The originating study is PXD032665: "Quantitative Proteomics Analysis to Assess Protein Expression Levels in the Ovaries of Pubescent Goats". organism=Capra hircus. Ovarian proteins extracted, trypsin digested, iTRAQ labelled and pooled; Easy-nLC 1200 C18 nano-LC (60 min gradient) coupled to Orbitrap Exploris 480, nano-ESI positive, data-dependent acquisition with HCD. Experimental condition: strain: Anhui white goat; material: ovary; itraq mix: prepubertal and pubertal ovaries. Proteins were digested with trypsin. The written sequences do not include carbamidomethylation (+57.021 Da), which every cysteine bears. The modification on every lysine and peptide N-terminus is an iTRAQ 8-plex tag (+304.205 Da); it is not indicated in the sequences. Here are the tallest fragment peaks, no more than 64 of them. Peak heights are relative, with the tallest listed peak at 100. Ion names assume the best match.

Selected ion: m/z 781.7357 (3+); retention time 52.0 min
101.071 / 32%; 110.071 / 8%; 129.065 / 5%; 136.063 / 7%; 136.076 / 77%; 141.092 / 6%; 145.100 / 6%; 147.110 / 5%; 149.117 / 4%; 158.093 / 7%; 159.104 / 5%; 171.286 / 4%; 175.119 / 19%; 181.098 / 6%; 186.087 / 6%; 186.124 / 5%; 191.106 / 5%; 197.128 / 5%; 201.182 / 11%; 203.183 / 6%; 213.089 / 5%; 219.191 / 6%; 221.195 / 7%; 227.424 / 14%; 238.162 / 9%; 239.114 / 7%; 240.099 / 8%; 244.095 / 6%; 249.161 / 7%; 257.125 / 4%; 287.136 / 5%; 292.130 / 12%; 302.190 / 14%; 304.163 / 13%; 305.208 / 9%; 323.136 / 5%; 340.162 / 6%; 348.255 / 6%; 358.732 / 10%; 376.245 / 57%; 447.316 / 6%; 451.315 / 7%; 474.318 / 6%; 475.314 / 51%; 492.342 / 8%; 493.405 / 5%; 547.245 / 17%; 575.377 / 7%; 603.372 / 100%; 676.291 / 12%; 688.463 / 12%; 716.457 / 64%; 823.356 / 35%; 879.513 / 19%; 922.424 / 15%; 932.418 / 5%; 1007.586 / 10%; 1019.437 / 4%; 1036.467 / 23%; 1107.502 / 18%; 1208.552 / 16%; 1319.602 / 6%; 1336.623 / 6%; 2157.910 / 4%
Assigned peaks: 101.071: Imm-Q, 136.076: Imm-Y, 158.093: y1-17, 175.119: y1, 186.087: int AN, 257.125: int QQ, 287.136: y2-17, 292.130: int YQ, 304.163: y2, 348.255: a1, 376.245: b1, 447.316: a2, 475.314: b2, 547.245: y4, 575.377: a3, 603.372: b3, 676.291: y5, 688.463: a4, 716.457: b4, 823.356: y6, 879.513: b5, 922.424: y7, 1007.586: b6, 1019.437: y8-17, 1036.467: y8, 1107.502: y9, 1208.552: y10, 1319.602: y11-17, 1336.623: y11
Putative peptide: AVQLYQQTANVFENEER
Match probability: 0.99
Next best: none
Modified residues: only the fixed ones; Chemical formula: C95[13C]7H159N28[15N]O34; Calculated monoisotopic mass: 2342.1809 Da; Share of listed intensity explained: 74%; Order not fixed by the main ion series: N14-E15